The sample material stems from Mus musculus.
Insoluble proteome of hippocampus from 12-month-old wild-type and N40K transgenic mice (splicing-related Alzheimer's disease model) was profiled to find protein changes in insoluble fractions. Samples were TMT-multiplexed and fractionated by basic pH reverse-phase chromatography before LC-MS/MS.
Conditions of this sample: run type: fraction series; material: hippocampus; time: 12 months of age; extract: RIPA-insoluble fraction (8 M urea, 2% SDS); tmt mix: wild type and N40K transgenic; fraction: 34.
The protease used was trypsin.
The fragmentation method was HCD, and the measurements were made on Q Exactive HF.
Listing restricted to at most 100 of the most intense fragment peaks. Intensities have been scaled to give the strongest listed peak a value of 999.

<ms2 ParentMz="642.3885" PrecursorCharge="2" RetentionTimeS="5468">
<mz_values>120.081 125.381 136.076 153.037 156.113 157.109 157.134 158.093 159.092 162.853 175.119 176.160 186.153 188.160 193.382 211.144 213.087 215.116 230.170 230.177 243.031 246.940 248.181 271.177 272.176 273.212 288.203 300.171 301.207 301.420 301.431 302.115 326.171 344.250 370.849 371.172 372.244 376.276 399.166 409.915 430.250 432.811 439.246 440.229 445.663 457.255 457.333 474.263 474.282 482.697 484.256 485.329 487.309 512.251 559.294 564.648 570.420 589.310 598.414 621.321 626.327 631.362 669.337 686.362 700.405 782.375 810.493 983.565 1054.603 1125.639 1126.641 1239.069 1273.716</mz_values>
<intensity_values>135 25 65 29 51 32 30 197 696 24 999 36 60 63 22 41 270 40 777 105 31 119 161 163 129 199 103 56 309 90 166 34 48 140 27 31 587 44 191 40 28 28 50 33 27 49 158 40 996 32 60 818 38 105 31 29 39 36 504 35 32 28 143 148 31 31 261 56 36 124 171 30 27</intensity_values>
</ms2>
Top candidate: (+229.16)-AALLPDWLR [0.99]
Modifications: a TMT 6/10/11-plex tag on the N-terminus
Formula: C58[13C]4H99N14[15N]O14
Mass error: +1.9 ppm
Matched intensity: 78%
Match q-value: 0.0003
Measured neutral mass: 1282.762 Da
Order not shown by the fragments: none
Marked peaks: 175.119 (y1), 288.203 (y2), 474.282 (y3), 589.310 (y4), 686.362 (y5), 983.565 (y8), 301.207 (b1), 372.244 (b2), 485.329 (b3), 598.414 (b4), 810.493 (b6), 157.109 (y1-H2O), 158.093 (y1-NH3), 271.177 (y2-NH3), 457.255 (y3-NH3), 669.337 (y5-NH3), 273.212 (a1), 344.250 (a2), 457.333 (a3), 570.420 (a4), 211.144 (internal LP), 213.087 (internal PD), 272.176 (internal WL-CO), 300.171 (internal WL), 302.115 (internal DW), 326.171 (internal LPD), 399.166 (internal PDW), 512.251 (internal LPDW), 159.092 (imm(W)), 230.170 (tag ion)